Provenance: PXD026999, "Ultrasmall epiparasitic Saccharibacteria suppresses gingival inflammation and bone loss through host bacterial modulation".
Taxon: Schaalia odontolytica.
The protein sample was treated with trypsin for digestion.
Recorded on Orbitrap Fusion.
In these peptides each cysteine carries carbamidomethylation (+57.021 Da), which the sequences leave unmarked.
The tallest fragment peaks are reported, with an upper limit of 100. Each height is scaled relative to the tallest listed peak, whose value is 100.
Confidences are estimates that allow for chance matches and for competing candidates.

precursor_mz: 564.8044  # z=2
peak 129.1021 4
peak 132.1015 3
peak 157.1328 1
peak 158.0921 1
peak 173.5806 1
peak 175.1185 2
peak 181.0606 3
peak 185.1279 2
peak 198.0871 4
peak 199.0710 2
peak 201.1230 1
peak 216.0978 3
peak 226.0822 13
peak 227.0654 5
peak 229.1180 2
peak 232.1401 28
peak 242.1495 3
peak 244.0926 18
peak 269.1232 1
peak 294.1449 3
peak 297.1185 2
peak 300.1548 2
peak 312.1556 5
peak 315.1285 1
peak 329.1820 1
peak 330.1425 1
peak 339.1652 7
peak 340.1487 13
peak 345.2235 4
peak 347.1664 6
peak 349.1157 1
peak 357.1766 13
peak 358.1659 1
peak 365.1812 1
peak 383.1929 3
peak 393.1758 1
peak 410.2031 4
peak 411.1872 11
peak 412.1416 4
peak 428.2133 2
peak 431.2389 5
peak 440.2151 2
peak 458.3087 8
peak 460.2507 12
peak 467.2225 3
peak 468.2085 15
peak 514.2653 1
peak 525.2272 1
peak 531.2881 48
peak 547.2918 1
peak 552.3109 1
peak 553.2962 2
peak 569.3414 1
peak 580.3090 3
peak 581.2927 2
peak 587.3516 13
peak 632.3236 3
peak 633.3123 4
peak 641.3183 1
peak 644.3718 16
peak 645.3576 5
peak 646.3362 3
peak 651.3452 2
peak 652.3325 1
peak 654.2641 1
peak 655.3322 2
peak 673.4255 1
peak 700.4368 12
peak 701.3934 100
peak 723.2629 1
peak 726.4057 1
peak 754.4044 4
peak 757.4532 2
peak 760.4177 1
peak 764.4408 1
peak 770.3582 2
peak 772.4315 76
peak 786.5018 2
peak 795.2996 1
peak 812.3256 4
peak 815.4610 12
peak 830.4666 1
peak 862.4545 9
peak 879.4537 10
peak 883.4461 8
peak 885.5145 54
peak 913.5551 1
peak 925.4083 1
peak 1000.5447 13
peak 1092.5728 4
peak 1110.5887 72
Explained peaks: 175.1185 y_1, 232.1401 y_2, 347.1664 y_3, 460.2507 y_4, 531.2881 y_5, 644.3718 y_6, 701.3934 y_7, 772.4315 y_8, 885.5145 y_9, 1000.5447 y_10, 244.0926 b_2, 357.1766 b_3, 428.2133 b_4, 158.0921 y_1-NH3, 330.1425 y_3-NH3, 514.2653 y_5-NH3, 226.0822 b_2-H2O, 227.0654 b_2-NH3, 339.1652 b_3-H2O, 340.1487 b_3-NH3, 410.2031 b_4-H2O, 411.1872 b_4-NH3, 467.2225 b_5-H2O, 468.2085 b_5-NH3, 580.3090 b_6-H2O, 581.2927 b_6-NH3, 651.3452 b_7-H2O, 652.3325 b_7-NH3, 879.4537 b_9-H2O, 216.0978 a_2, 329.1820 a_3, 157.1328 internal-LA-CO, 185.1279 internal-LA, 201.1230 internal-DL-CO, 229.1180 internal-DL, 242.1495 internal-LAG, 300.1548 internal-DLA
ID: QDLAGLALDGR 0.99
PTMs: none
Formula: C47H81N15O17
Calculated mass: 1127.5935 Da
Precursor mass error: +0.7 ppm
Backbone bonds with an ion: 10 of 10
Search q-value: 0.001
Protein: Aspartate-semialdehyde dehydrogenase (asd, A0A2X0VD17)
Location: 181-191
Protein's organism: Schaalia odontolytica